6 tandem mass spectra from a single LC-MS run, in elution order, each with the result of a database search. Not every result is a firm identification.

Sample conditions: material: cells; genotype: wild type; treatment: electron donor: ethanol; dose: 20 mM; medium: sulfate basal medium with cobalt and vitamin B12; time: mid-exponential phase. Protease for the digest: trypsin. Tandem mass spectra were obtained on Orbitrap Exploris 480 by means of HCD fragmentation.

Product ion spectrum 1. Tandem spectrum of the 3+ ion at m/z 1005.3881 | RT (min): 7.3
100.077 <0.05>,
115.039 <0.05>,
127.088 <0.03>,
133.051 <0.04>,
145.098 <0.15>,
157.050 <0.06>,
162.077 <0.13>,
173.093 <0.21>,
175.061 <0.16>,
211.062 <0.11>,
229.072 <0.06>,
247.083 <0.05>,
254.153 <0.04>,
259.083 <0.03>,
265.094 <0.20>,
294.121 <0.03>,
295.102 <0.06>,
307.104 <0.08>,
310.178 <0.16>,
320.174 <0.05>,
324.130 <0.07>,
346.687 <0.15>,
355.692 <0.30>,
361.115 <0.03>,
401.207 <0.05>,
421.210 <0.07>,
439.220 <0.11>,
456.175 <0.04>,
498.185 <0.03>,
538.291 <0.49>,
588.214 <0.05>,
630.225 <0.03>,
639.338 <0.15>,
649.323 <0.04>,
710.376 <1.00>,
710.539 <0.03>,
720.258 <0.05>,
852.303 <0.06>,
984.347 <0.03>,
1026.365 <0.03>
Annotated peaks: none made
Match: no peptide assigned

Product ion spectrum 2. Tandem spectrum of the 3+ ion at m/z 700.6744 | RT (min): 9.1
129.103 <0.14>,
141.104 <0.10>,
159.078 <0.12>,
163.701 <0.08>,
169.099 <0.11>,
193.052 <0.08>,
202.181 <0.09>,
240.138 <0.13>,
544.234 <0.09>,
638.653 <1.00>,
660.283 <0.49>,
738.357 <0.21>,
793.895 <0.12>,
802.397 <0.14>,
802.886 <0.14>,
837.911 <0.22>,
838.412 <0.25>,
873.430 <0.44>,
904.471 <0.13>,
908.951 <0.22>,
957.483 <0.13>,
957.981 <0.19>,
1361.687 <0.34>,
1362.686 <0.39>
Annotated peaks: none made
Match: unknown

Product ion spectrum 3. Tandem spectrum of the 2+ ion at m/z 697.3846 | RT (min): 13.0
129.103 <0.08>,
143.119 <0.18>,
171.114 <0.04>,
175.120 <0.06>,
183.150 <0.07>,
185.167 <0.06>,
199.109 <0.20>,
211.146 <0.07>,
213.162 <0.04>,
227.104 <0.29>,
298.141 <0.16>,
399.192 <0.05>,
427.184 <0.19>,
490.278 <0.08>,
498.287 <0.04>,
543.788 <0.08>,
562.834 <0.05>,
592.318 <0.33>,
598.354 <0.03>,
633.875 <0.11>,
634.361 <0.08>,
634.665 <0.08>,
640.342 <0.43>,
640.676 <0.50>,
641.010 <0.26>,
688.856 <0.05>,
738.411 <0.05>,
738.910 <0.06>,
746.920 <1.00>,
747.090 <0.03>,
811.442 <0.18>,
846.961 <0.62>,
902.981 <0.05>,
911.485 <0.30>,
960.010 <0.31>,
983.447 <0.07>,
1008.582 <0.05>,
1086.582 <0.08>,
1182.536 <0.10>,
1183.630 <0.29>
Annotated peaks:
175.120  y1
490.278  y4
1086.582  y10
543.788  y10++
1183.630  y11
592.318  y11++
211.146  b2
183.150  a2
Match: IPPPKGQADAPFR [about even]

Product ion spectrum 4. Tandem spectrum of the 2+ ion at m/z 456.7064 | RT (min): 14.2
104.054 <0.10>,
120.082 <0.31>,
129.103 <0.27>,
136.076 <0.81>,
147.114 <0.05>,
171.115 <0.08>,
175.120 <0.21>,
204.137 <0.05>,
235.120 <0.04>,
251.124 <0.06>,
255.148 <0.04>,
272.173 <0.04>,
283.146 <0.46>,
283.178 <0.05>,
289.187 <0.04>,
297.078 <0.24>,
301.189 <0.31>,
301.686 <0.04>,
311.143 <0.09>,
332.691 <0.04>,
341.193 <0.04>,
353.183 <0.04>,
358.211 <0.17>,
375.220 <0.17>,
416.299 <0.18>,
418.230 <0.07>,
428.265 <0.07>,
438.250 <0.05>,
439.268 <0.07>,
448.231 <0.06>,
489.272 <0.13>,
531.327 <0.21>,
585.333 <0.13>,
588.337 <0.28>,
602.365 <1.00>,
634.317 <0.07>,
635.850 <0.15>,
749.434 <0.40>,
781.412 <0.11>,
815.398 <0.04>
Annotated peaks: none made
Match: none found

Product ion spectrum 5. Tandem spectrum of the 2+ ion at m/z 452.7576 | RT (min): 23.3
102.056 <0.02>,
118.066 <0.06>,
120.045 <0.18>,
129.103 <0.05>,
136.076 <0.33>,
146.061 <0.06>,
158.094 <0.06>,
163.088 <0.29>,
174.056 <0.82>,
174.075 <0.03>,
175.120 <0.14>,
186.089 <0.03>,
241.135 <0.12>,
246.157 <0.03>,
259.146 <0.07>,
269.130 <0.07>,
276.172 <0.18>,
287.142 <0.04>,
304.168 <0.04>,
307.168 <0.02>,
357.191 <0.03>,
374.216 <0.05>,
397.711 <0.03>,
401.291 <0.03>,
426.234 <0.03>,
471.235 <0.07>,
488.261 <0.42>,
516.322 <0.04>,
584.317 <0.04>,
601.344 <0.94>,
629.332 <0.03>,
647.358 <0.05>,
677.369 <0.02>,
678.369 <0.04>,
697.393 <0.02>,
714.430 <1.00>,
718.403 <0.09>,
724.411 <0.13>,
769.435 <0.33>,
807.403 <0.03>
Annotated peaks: none made
Match: no peptide assigned

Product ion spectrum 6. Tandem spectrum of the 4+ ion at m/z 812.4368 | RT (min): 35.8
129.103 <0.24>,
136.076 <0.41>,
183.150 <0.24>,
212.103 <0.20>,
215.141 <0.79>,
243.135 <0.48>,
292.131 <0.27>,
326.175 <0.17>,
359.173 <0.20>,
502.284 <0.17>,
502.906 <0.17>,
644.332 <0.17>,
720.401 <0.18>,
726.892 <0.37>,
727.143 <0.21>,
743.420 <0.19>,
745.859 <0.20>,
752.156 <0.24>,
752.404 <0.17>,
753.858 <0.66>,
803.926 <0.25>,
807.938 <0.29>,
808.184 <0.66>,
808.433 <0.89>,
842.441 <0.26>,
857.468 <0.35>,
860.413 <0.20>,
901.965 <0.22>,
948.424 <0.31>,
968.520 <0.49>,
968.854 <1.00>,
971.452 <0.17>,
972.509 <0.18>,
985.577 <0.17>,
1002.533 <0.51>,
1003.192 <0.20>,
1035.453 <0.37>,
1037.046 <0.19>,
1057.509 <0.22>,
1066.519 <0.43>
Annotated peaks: none made
Match: unidentified